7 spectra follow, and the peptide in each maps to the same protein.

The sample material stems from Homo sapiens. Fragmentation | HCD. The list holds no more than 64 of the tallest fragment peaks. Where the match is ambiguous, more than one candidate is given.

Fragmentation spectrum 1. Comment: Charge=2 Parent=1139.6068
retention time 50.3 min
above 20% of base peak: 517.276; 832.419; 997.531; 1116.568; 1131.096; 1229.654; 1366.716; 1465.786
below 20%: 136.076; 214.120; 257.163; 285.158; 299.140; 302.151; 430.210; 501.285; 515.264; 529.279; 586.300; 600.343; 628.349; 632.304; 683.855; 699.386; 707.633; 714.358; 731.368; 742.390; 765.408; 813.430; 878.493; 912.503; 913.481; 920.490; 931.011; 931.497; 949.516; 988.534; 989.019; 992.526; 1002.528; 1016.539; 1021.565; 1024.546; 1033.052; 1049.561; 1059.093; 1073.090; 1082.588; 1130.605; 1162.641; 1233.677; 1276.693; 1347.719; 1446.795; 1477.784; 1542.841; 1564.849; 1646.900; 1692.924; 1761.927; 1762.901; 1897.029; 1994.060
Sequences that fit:
1. GGVAPGFQVVHLNAVTVDNRLD - confident
What each peak is: 214.120 = b3, 257.163 = a4, 285.158 = b4, 302.151 = internal PGF, 430.210 = internal PGFQ, 517.276 = y4, 529.279 = internal PGFQV, 586.300 = b7, 628.349 = internal PGFQVV, 632.304 = y5, 683.855 = y12++, 714.358 = b8, 731.368 = y6, 765.408 = b16-H2O++, 813.430 = b9, 832.419 = y7, 912.503 = b10, 913.481 = y8-H2O, 920.490 = y16++, 931.497 = y8, 988.534 = y18-H2O++, 989.019 = y18-NH3++, 997.531 = y18++, 1002.528 = y9, 1016.539 = b20++, 1021.565 = a11, 1024.546 = y19-NH3++, 1033.052 = y19++, 1049.561 = b11, 1073.090 = b21++, 1082.588 = y20++, 1116.568 = y10, 1130.605 = p-H2O++, 1131.096 = p-NH3++, 1162.641 = b12, 1229.654 = y11, 1276.693 = b13, 1347.719 = b14, 1366.716 = y12, 1446.795 = b15, 1465.786 = y13, 1564.849 = y14, 1646.900 = b17, 1692.924 = y15, 1761.927 = b18, 1897.029 = y17, 1994.060 = y18

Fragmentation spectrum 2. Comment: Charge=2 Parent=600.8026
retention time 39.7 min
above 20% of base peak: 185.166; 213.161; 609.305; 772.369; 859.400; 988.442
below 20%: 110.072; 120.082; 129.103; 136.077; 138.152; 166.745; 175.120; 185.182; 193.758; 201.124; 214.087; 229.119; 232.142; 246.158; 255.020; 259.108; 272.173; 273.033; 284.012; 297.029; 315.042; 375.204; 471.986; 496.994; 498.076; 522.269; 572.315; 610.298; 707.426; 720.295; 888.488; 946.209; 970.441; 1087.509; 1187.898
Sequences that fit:
1. LVESYSFEAR - confident
What each peak is: 120.082 = F immonium, 136.077 = Y immonium, 175.120 = y1, 185.166 = a2, 201.124 = internal VE-CO, 213.161 = b2, 229.119 = internal VE, 246.158 = y2, 375.204 = y3, 522.269 = y4, 609.305 = y5, 772.369 = y6, 859.400 = y7, 970.441 = y8-H2O, 988.442 = y8, 1087.509 = y9

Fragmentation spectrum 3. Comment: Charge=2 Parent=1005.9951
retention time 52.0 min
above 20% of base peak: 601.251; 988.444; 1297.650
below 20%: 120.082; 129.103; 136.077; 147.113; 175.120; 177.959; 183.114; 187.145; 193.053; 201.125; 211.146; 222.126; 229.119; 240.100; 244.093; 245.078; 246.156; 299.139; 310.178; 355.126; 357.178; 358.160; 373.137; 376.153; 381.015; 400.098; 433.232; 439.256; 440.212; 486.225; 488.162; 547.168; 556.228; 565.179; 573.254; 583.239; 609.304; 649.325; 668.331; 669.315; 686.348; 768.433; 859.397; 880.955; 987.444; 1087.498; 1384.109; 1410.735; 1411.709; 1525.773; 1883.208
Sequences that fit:
1. IDEQDIPLVESYSFEAR - confident
What each peak is: 120.082 = F immonium, 136.077 = Y immonium, 175.120 = y1, 201.125 = a2, 211.146 = internal IP, 229.119 = b2, 244.093 = internal QD, 245.078 = internal DE, 246.156 = y2, 355.126 = internal DEQ-H2O, 357.178 = internal QDI, 358.160 = b3, 373.137 = internal DEQ, 439.256 = internal DIPL, 486.225 = b4, 488.162 = internal DEQD, 573.254 = a5, 583.239 = b5-H2O, 601.251 = b5, 609.304 = y5, 649.325 = y11++, 859.397 = y7, 988.444 = y8, 1087.498 = y9, 1297.650 = y11, 1410.735 = y12, 1525.773 = y13

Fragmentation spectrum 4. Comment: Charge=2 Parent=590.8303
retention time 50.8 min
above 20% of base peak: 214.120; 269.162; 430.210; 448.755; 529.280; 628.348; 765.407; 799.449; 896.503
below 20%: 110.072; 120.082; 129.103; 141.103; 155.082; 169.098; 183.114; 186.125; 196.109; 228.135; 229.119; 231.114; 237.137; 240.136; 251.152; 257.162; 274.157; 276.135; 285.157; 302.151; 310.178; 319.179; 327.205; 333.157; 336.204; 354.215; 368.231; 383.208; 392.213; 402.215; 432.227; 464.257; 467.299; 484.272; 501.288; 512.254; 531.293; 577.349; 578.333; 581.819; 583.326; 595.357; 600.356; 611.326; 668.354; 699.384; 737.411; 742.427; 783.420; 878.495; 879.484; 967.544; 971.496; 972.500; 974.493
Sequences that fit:
1. GGVAPGFQVVHL - confident
What each peak is: 110.072 = H immonium, 120.082 = F immonium, 141.103 = internal AP-CO, 155.082 = internal PG, 169.098 = internal AP, 186.125 = a3, 196.109 = b3-H2O, 214.120 = b3, 228.135 = internal QV, 237.137 = internal VH, 251.152 = y2-H2O, 257.162 = a4, 269.162 = y2, 276.135 = internal FQ, 285.157 = b4, 302.151 = internal PGF, 327.205 = internal QVV, 333.157 = internal GFQ, 336.204 = internal VVH, 368.231 = y3, 430.210 = internal PGFQ, 432.227 = internal GFQV, 448.755 = y8++, 467.299 = y4, 484.272 = y9++, 529.280 = internal PGFQV, 578.333 = y5-NH3, 581.819 = p-H2O++, 595.357 = y5, 628.348 = internal PGFQVV, 742.427 = y6, 799.449 = y7, 879.484 = y8-NH3, 896.503 = y8, 967.544 = y9

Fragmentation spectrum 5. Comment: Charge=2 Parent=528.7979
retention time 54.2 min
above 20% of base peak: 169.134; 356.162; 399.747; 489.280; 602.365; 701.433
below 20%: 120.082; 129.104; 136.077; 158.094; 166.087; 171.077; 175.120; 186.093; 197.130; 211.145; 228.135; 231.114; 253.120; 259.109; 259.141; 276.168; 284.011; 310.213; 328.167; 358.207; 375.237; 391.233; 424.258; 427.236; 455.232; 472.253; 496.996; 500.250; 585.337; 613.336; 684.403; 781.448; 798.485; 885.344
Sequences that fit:
1. [Gln->pyro-Glu]-QFPVLNVTR - confident
What each peak is: 120.082 = F immonium, 158.094 = y1-NH3, 169.134 = internal PV-CO, 175.120 = y1, 197.130 = internal PV, 228.135 = internal LN, 231.114 = a2, 259.109 = b2, 259.141 = y2-NH3, 276.168 = y2, 310.213 = internal PVL, 328.167 = a3, 356.162 = b3, 358.207 = y3-NH3, 375.237 = y3, 391.233 = y7-NH3++, 399.747 = y7++, 424.258 = internal PVLN, 427.236 = a4, 455.232 = b4, 472.253 = y4-NH3, 489.280 = y4, 585.337 = y5-NH3, 602.365 = y5, 684.403 = y6-NH3, 701.433 = y6, 798.485 = y7

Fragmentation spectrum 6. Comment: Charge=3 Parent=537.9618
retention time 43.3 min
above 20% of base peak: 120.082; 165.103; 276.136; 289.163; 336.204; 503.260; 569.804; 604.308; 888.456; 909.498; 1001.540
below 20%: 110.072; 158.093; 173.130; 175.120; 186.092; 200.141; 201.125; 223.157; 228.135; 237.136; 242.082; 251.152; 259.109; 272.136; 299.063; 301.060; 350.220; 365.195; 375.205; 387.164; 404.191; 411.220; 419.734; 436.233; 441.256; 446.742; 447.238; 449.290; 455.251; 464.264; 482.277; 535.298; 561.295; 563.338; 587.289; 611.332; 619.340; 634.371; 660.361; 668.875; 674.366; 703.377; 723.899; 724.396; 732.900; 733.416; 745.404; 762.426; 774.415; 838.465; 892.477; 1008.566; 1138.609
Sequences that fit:
1. FQVVHLNAVTVDNR - confident
What each peak is: 110.072 = H immonium, 120.082 = F immonium, 158.093 = y1-NH3, 173.130 = internal VT-CO, 175.120 = y1, 200.141 = internal QV-CO, 201.125 = internal VT, 223.157 = internal HL-CO, 228.135 = internal QV, 237.136 = internal VH, 251.152 = internal HL, 259.109 = b2-NH3, 272.136 = y2-NH3, 276.136 = b2, 289.163 = y2, 336.204 = internal VVH, 350.220 = internal VHL, 365.195 = internal HLN, 375.205 = b3, 387.164 = y3-NH3, 404.191 = y3, 411.220 = b7-NH3++, 419.734 = b7++, 436.233 = internal HLNA, 446.742 = b8-NH3++, 449.290 = internal VVHL, 455.251 = b8++, 464.264 = internal QVVH, 503.260 = y4, 561.295 = y10-NH3++, 569.804 = y10++, 604.308 = y5, 611.332 = b5, 619.340 = y11++, 660.361 = y12-NH3++, 668.875 = y12++, 703.377 = y6, 723.899 = y13-H2O++, 724.396 = y13-NH3++, 732.900 = y13++, 774.415 = y7, 838.465 = b7, 888.456 = y8, 892.477 = b8-NH3, 909.498 = b8, 1001.540 = y9, 1008.566 = b9, 1138.609 = y10

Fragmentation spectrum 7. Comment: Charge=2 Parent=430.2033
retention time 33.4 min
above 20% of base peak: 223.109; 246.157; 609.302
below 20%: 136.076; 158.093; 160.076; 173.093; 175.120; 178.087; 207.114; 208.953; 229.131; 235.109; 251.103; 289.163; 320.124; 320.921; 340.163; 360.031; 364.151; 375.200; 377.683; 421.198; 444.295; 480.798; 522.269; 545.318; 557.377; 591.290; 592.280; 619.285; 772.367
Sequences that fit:
1. SYSFEAR - confident
What each peak is: 136.076 = Y immonium, 158.093 = y1-NH3, 175.120 = y1, 207.114 = internal SF-CO, 223.109 = a2, 229.131 = y2-NH3, 235.109 = internal SF, 246.157 = y2, 251.103 = b2, 320.124 = b3-H2O, 364.151 = internal SFE, 375.200 = y3, 377.683 = y6-H2O++, 421.198 = p-H2O++, 522.269 = y4, 591.290 = y5-H2O, 592.280 = y5-NH3, 609.302 = y5, 772.367 = y6

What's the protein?
Zinc finger MYND domain-containing protein 19 (ZMYND19, Q96E35).

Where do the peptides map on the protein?
IDEQDIPLVESYSFEAR (23-39), LVESYSFEAR (30-39), SYSFEAR (33-39), GGVAPGFQVVHL (78-89), GGVAPGFQVVHLNAVTVDNRLD (78-99), FQVVHLNAVTVDNR (84-97), QFPVLNVTR (140-148).

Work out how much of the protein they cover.
Of 227 residues, they cover 48 (21%).